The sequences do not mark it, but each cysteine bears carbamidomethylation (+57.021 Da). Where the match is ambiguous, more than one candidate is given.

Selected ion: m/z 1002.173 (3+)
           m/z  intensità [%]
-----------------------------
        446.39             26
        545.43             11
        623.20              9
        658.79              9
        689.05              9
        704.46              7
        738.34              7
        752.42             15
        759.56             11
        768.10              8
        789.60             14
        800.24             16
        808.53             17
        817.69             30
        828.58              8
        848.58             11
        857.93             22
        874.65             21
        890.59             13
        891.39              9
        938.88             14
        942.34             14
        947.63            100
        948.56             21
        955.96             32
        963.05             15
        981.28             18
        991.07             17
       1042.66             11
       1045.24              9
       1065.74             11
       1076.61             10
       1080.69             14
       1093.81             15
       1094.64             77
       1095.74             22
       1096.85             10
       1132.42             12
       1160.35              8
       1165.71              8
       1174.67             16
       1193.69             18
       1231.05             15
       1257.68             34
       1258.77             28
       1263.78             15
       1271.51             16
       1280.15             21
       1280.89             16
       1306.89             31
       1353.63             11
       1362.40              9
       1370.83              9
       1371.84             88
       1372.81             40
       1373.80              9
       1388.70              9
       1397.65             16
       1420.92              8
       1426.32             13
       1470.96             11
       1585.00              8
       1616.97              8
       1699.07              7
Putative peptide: GK[+8.0142]ATEEQAQELLNNVNYFGTMLVYAGK[+8.0142] (99%)
Molecular formula: C120[13C]12H206N30[15N]4O43S
Bonds covered: 15 of 26
Source protein: Phosphate acetyltransferase (pta, P65862)
Location: 91-117
Protein's organism: Staphylococcus aureus
Measured neutral mass: 3003.497 Da
Peaks accounted for: y4+ (446.39), y5+ (545.43), b7+ (752.42), b14++ (768.10), y7+ (789.60), b15-H2O++ (808.53), b15++ (817.69), b16++ (874.65), y8+ (890.59), y9+ (947.63), y9+ 13C (948.56), b17++ (955.96), y17++ (963.05), b10+ (1080.69), y10+ (1094.64), y10+ 13C (1095.74), b11+ (1193.69), b22++ (1231.05), y11+ (1257.68), y11+ 13C (1258.77), b23++ (1280.15), b12+ (1306.89), y24++ (1370.83), y12+ (1371.84), y12+ 13C (1372.81), b13+ (1420.92), y13+ (1470.96), y14+ (1585.00), b15-NH3+ (1616.97), y15+ (1699.07)

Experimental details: Sample from Staphylococcus aureus subsp. aureus str. Newman. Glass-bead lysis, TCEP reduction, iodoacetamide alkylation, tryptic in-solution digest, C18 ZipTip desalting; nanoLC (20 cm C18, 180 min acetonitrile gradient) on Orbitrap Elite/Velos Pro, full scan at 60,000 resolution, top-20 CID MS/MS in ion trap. Proteolysis was carried out with trypsin. Fragment masses are of low resolution, good to about 0.5 m/z.